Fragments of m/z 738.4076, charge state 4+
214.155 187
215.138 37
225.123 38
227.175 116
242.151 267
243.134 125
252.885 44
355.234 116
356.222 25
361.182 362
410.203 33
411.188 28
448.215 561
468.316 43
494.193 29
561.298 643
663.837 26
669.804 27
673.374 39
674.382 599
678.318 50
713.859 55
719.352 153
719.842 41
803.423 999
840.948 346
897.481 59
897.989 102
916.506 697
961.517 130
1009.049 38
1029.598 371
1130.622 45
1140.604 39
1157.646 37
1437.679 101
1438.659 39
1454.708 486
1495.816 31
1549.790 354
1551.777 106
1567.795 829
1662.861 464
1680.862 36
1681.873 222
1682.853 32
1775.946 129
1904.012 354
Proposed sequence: QIGEIEEDLRDGVLLLQLLEIISGER, secure, 99%
Mods: none
Elemental formula: C129H220N34O44
Calculated monoisotopic mass: 2949.6023 Da
Precursor mass error: -0.3 ppm
Intensity explained: 93%
Backbone bonds with an ion: 13 of 25
Source protein: Alpha actinin (NEMVEDRAFT_v1g206855, A7S4X0)
Position in protein: 47-72
Taxon: Nematostella vectensis
Precursor neutral mass: 2949.601 Da
Order not shown by the fragments: Q1-I2, G3-G12, G24-R26
Fragment annotation:
803.42,y_7
1567.80,b_14
916.51,y_8
561.30,y_5
674.38,y_6
448.22,y_4
1454.71,b_13
1662.86,b_15-H2O
1029.60,y_9
361.18,y_3
1904.01,b_17-H2O
1549.79,b_14-H2O
840.95,b_15++
242.15,b_2
214.16,a_2
719.35,b_13-NH3++
961.52,b_17++
1775.95,b_16-H2O
243.13,internal EI
355.23,internal LLQ
227.18,internal LL
897.99,b_16++ iso1
1437.68,b_13-NH3
897.48,b_16++
678.32,b_12++
1130.62,b_20-NH3++
468.32,internal LLLQ
1140.60,y_10-NH3
225.12,b_2-NH3
1009.05,b_18-H2O++
1157.65,y_10
215.14,internal EI-CO
1680.86,b_15
410.20,b_4-H2O
411.19,b_4-NH3
669.80,b_12-NH3++

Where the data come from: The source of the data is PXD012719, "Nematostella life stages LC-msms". The sample derives from Nematostella vectensis. Proteins were cut into peptides with trypsin. MS instrument: Q Exactive. Fragment m/z values are singly charged equivalents where a charge could be assigned, and as recorded otherwise.